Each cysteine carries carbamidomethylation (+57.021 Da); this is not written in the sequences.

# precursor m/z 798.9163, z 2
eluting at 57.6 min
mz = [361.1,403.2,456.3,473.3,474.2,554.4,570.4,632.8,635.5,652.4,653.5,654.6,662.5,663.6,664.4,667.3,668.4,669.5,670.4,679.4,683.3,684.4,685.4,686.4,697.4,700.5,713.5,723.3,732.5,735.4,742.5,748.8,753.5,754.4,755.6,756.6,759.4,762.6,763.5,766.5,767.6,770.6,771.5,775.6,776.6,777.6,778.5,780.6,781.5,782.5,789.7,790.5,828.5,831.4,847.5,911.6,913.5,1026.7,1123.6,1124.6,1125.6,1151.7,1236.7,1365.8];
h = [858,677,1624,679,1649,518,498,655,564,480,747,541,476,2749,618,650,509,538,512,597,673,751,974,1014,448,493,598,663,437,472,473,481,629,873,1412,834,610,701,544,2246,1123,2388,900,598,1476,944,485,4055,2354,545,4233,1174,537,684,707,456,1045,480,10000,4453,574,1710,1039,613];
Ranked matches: {"ACQ[+0.9840]LPLFSYIVER": 0.98}
Calculated monoisotopic mass: 1595.8018 Da
Precursor mass error: +10.2 ppm
Assigned peaks:
y3	403.2
y5	679.4
y6	766.5
y7	913.5
y8	1026.7
y9	1123.6
y10	1236.7
y11	1365.8
b3	361.1
b4	474.2
b6	684.4
b7	831.4
y12-H2O 2+	754.4
b4-H2O	456.3
b6-NH3	667.3
parent-H2O 2+	789.7
y6 M+1	767.6
y9 M+1	1124.6

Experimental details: Sample details: run type: standard; material: synthetic tryptic peptide pool. Fragment spectra were generated by CID and measured on Orbitrap Fusion ETD. MS2 resolution: low (0.5 m/z tolerance). These are synthetic peptides, not a digest.